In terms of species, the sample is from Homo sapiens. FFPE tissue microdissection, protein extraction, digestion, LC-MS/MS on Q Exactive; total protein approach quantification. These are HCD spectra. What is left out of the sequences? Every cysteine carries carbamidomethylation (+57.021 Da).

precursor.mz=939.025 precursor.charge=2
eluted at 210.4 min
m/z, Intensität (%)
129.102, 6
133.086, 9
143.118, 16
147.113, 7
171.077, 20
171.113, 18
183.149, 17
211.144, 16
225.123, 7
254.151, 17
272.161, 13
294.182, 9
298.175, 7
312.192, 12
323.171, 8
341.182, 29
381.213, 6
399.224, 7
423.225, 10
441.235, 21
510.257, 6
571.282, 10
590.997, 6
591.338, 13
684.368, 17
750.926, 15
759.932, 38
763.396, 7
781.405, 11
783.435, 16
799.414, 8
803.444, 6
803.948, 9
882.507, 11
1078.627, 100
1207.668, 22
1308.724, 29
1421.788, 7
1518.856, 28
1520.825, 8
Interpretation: GLTSPLTEPVVVLEGHTK, high
Formula: C84H141N21O27 | Theoretical neutral mass: 1876.0306 Da | Matched intensity: 84% | Taxon: Homo sapiens | Order not fixed by the main ion series: G1-L2, P9-V10, E14-T17
Ions assigned:
- y(1)-H2O, 129.102
- a(2), 143.118
- y(1), 147.113
- b(2), 171.113
- PL-CO internal, 183.149
- PL internal, 211.144
- b(3)-H2O, 254.151
- b(3), 272.161
- PLT-H2O internal, 294.182
- SPL internal, 298.175
- PLT internal, 312.192
- b(4)-H2O, 341.182
- LTSP internal, 399.224
- PLTE internal, 441.235
- y(5), 571.282
- y(6), 684.368
- y(14)-H2O++, 750.926
- y(14)++, 759.932
- b(8)-H2O, 781.405
- y(7), 783.435
- b(8), 799.414
- y(15)++, 803.444
- y(15)++ 13C, 803.948
- y(8), 882.507
- y(10), 1078.627
- y(11), 1207.668
- y(12), 1308.724
- y(13), 1421.788
- y(14), 1518.856